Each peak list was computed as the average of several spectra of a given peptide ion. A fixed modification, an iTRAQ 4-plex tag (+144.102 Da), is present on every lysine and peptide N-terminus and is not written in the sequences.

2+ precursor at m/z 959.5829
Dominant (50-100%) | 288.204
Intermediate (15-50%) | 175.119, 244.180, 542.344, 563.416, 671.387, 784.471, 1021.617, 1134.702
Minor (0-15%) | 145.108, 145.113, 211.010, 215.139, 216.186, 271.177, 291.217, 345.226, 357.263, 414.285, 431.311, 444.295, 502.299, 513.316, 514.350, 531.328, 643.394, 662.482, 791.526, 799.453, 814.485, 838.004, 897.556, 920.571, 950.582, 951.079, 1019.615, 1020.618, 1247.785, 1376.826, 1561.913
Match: VIGQEIITEEVKK
Chance of being right: 0.99
Could also be: nothing close
PTMs: only the fixed ones | Theoretical neutral mass: 1917.1512 Da | Bond coverage: 12 of 12 | Stretches of unproven order: none
Peak identities: 145.11 (cleaved tag); 215.14 (int. IT); 216.19 (a1); 244.18 (b1); 291.22 (y1); 357.26 (b2); 414.29 (b3); 514.35 (a4); 542.34 (b4); 563.42 (y2); 643.39 (a5); 662.48 (y3); 671.39 (b5); 784.47 (b6); 791.53 (y4); 814.49 (b12 2+); 838.00 (y12 2+); 897.56 (b7); 920.57 (y5); 950.58 (precursor-H2O 2+); 951.08 (precursor-NH3 2+); 1021.62 (y6); 1134.70 (y7); 1247.79 (y8); 1376.83 (y9); 1561.91 (y11)

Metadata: The material is from Plasmodium falciparum. The spectra were recorded with HCD fragmentation.